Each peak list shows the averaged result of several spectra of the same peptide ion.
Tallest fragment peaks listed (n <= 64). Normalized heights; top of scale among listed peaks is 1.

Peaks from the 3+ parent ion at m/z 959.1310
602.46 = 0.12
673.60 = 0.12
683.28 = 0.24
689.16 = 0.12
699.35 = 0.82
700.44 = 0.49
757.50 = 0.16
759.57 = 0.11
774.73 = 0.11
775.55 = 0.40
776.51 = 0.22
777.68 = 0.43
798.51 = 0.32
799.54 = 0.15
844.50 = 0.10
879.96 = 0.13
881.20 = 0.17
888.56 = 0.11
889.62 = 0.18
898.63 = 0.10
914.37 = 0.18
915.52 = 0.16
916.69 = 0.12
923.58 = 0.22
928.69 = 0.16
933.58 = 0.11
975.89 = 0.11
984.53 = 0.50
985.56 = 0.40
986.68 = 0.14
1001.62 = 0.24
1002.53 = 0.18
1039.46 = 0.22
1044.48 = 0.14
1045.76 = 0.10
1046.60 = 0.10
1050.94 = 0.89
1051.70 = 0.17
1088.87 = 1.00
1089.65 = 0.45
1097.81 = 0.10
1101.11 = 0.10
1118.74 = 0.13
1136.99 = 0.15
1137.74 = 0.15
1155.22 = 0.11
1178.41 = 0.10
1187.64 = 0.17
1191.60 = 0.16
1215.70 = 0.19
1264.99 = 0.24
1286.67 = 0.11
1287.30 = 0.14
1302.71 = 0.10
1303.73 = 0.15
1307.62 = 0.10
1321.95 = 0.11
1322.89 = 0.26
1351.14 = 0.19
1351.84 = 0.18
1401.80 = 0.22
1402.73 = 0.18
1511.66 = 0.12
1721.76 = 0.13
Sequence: PAYLDGSAPGDFGFDPLGLGEVPAN[Deamidated]LER - 90%
PTMs: deamidation on N25
Formula: C130H191N31O43
Theoretical neutral mass: 2874.3712 Da
Matched intensity: 30%
Protein's organism: Arabidopsis thaliana
Labelled peaks: 757.50 b8-H2O, 775.55 b8, 776.51 b8 13C, 844.50 a9, 889.62 b18^2, 928.69 y8, 1039.46 b21^2, 1044.48 b11, 1050.94 y20^2, 1088.87 b22^2, 1136.99 b23^2, 1191.60 b12, 1286.67 b26^2, 1351.14 b27^2

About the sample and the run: The sample analysed here came from Arabidopsis thaliana. How were the ions fragmented? By CID. Fragment tolerance: 0.5 m/z.